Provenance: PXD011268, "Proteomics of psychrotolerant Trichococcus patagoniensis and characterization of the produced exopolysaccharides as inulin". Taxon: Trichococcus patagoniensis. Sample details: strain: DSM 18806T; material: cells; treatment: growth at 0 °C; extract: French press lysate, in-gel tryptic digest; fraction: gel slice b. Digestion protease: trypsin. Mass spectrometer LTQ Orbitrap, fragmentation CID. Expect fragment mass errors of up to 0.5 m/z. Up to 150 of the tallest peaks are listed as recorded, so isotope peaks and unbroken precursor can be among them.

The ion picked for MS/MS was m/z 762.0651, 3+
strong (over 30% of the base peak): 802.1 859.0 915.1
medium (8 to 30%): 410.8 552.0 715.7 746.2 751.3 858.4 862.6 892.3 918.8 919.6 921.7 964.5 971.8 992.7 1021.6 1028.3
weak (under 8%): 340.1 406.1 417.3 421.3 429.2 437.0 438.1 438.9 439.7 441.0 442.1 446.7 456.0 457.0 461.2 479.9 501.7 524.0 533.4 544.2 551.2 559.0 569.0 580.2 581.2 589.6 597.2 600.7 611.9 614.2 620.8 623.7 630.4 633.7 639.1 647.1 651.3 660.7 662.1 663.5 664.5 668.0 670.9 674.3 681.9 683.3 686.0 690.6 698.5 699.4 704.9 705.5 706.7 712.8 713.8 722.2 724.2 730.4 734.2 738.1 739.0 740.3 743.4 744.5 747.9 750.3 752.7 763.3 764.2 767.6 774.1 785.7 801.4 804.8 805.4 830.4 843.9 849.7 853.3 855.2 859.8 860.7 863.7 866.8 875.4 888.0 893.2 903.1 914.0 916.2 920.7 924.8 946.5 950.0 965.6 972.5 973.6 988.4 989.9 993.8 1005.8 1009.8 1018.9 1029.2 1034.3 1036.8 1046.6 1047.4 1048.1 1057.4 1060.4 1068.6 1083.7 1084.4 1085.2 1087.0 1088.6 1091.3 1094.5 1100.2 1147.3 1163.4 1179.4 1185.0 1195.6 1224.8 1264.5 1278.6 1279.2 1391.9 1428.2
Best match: QNNVILGDETIVLHGEDVYR, probability 99%
Mods: none
Theoretical neutral mass: 2283.1495 Da
Precursor error: +10.5 ppm
Intensity explained: 25%
Cleavages seen: 6 of 19
Species: Trichococcus patagoniensis
Fragment ions: 875.4 y7, 715.7 y12++, 802.1 y14++, 915.1 y16++, 964.5 y17++, 1021.6 y18++